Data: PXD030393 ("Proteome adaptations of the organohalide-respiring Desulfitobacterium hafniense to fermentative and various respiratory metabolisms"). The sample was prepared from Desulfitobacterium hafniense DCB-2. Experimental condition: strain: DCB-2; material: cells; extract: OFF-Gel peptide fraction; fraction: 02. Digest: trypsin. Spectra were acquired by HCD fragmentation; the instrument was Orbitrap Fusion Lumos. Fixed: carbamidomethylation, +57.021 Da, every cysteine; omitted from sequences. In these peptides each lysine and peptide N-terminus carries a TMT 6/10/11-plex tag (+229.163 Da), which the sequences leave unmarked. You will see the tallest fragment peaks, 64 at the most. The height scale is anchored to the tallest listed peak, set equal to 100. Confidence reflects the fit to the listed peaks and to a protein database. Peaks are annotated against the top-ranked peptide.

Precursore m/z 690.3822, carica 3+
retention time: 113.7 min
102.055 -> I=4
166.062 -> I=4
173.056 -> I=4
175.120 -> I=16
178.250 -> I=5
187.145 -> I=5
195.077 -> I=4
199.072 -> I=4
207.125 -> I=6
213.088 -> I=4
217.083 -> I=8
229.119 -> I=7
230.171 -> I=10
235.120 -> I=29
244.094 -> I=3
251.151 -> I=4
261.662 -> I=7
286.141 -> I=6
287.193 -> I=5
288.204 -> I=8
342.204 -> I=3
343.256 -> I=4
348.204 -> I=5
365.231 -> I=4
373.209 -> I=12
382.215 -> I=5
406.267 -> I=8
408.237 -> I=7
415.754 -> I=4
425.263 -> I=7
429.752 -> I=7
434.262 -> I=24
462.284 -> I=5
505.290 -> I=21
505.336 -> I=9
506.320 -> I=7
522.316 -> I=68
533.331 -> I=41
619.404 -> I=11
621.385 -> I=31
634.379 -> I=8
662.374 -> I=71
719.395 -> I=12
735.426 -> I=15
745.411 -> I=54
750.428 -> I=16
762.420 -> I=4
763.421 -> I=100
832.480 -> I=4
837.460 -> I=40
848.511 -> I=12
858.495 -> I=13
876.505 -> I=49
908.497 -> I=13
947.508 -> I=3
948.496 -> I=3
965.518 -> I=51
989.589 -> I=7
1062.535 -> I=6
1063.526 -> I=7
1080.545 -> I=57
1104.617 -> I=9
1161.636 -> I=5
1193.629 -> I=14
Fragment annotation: b5 = 763.421, b4 = 662.374, y4 = 522.316, y10 = 1080.545, b5-H2O = 745.411, y9 = 965.518, b6 = 876.505, b3 = 533.331, y7 = 837.460, y5 = 621.385, internal PH = 235.120, b2 = 434.262, y4-NH3 = 505.290, y1 = 175.120, y6 = 750.428, a5 = 735.426, y11 = 1193.629, b6-H2O = 858.495, y8 = 908.497, a6 = 848.511, cleaved tag = 230.171, b8 = 1104.617, a3 = 505.336, internal SE = 217.083, a2 = 406.267, y2 = 288.204, a4 = 634.379, y4 2+ = 261.662, y3 = 425.263, internal VE = 229.119, y10-NH3 = 1063.526, y3-NH3 = 408.237, b7 = 989.589, y10-H2O = 1062.535, internal LDG = 286.141, internal PH-CO = 207.125, internal PHL = 348.204, b9 = 1161.636, b1 = 287.193, Imm-E = 102.055, internal HL = 251.151, internal DG = 173.056, internal SE-H2O = 199.072, y9-H2O = 947.508, y9-NH3 = 948.496, internal LLD = 342.204, internal DGA = 244.094
Best candidate: GFVETLLDGASEVPHLR
Estimated probability: 0.99
Other contenders: nothing close
Molecular formula: C90[13C]4H150N23[15N]O28 | Calculated mass: 2068.1156 Da | Error: +4.4 ppm | Backbone bonds with an ion: 16 of 16 | From protein: histidine kinase (Dhaf_4049, B8FT43) | Location: 250-266 | Residues whose order the peaks leave open: none